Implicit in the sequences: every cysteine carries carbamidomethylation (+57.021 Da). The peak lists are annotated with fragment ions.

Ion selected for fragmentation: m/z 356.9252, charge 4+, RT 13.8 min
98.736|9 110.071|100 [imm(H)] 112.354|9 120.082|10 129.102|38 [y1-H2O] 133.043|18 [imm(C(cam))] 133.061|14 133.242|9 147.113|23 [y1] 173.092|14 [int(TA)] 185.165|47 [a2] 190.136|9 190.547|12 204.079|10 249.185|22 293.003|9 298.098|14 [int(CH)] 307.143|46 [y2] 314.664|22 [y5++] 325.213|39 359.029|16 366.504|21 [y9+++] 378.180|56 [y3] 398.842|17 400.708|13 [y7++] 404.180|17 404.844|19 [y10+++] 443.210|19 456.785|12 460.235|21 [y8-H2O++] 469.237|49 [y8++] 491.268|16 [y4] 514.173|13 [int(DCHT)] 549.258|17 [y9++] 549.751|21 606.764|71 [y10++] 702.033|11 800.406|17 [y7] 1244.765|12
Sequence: VLDCHTAHIACK (70%); or VIDCHTAHIACK (30%)

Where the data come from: The sample was sourced from Homo sapiens. Sample conditions: run type: fraction series; strain: Hep3B; material: cells; health: hepatocellular carcinoma; method: Q Exactive, data-dependent LC-MS/MS; fraction: fraction 4. Fragmentation used: HCD.